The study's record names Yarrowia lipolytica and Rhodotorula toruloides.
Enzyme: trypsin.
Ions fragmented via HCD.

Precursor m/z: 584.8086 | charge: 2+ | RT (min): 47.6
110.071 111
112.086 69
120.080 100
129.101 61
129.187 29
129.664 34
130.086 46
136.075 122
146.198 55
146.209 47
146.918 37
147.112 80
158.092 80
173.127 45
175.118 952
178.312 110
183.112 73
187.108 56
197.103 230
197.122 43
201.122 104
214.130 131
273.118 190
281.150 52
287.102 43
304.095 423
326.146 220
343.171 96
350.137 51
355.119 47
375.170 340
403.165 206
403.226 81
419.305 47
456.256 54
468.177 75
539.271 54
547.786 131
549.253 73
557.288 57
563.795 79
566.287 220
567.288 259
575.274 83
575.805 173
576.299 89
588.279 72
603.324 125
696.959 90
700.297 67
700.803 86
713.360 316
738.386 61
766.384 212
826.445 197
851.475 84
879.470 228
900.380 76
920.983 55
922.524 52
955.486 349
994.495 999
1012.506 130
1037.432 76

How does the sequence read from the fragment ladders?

The precursor is at m/z 584.8086, its charge is 2+, and its neutral mass is 1167.603 Da.

Starting from water plus a proton (19.018), the y series reads from the C-terminus:
y1 175.118: +156.100 = R
y3 403.226: +228.108 = possibly D + L/I, or E + V, or M + P (order not shown)
y4 566.287: +163.061 = Y
y5 713.360: +147.073 = F
y6 826.445: +113.085 = L/I
y7 955.486: +129.041 = E
Whole peptide (MH+) minus the last y ion: 213.12 = possibly G + R, or N + V (order not shown)

From the N-terminus, the b series, with one proton (1.007) as its origin:
b2 214.130: +213.123 = possibly G + R, or N + V (order not shown)
b3 343.171: +129.041 = E
b4 456.256: +113.085 = L/I
b5 603.324: +147.068 = F
b6 766.384: +163.060 = Y
b7 879.470: +113.086 = L/I
b8 994.495: +115.025 = D
Gap from the last b ion to MH+ - H2O: 156.10 = R

Putting the steps together: (213.123 Da)ELFYLDR. This is not a full sequence. Read L as L or I.

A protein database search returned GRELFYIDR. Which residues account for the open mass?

GR weighs 213.123, for the gap of 213.123.
Total: 1167.604 Da calculated, 1167.603 Da from the precursor.

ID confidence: 99%
Fragment matches:
- 112.086: imm(R-NH3)
- 120.080: imm(F)
- 136.075: imm(Y)
- 158.092: y1-NH3+
- 175.118: y1+
- 197.103: b2-NH3+
- 214.130: b2+
- 273.118: y2-NH3+
- 326.146: b3-NH3+
- 343.171: b3+
- 403.226: y3+
- 456.256: b4+
- 547.786: y8-NH3++
- 566.287: y4+
- 575.805: prec-H2O++
- 576.299: prec-NH3++
- 603.324: b5+
- 713.360: y5+
- 738.386: a6+
- 766.384: b6+
- 826.445: y6+
- 851.475: a7+
- 879.470: b7+
- 955.486: y7+
- 994.495: b8+